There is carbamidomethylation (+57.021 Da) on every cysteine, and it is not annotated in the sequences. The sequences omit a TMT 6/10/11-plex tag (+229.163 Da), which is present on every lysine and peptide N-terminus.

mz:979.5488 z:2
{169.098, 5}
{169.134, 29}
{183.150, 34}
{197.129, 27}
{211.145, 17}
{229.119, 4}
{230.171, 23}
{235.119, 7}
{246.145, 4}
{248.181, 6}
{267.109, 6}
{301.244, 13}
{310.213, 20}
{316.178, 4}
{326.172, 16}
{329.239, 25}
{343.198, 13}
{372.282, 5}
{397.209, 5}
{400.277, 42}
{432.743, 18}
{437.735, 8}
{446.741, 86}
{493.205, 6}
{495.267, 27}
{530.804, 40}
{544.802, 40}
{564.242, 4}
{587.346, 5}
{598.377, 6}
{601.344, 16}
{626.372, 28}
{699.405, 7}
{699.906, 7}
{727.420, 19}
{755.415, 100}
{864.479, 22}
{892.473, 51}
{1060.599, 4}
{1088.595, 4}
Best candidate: VAPEEHPVLLTEAPLN
Estimated confidence: 99%
Formula: C86[13C]4H145N20[15N]O27
Calculated monoisotopic mass: 1957.0723 Da
Share of listed intensity explained: 75%
Backbone bonds with an ion: 9 of 15
Residues the ladder does not order: P3-E4, P7-V8, L10-A13, L15-N16
Annotated peaks: b5 755.415 | b6 892.473 | b2 400.277 | b8++ 544.802 | internal-PL-CO 183.150 | internal-PV-CO 169.134 | b4 626.372 | internal-PV 197.129 | b1 329.239 | whole tag 230.171 | a6 864.479 | internal-PVL 310.213 | a5 727.420 | internal-PL 211.145 | y3-NH3 326.172 | b9++ 601.344 | a1 301.244 | y3 343.198 | b11-H2O++ 13C 699.906 | b11-H2O++ 699.405 | internal-HP 235.119 | internal-EH 267.109 | a4 598.377 | internal-PEEH 493.205 | internal-AP 169.098 | y4-NH3 397.209 | a2 372.282 | y2-NH3 229.119 | a8 1060.599 | b8 1088.595 | y2 246.145

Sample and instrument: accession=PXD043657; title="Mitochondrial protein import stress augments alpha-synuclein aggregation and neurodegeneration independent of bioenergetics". The sample originates from Mus musculus. Digestion enzyme: trypsin. Tandem mass spectra were obtained on Orbitrap Fusion Lumos.